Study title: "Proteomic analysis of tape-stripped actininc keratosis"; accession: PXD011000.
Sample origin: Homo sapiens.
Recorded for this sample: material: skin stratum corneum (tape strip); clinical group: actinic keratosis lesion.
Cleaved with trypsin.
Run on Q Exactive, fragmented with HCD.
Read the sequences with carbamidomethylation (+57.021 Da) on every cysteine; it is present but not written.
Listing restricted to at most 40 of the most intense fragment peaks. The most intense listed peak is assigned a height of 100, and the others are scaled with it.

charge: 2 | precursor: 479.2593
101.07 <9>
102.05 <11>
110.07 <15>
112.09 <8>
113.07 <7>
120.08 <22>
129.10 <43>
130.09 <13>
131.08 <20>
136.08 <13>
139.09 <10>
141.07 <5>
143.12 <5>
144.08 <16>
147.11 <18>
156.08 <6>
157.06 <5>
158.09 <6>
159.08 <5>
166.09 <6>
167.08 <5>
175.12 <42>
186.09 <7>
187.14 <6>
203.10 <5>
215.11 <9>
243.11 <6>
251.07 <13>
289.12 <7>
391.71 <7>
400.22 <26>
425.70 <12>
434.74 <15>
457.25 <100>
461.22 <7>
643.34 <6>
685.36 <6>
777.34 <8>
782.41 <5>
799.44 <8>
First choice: unassigned
Precursor neutral mass: 956.504 Da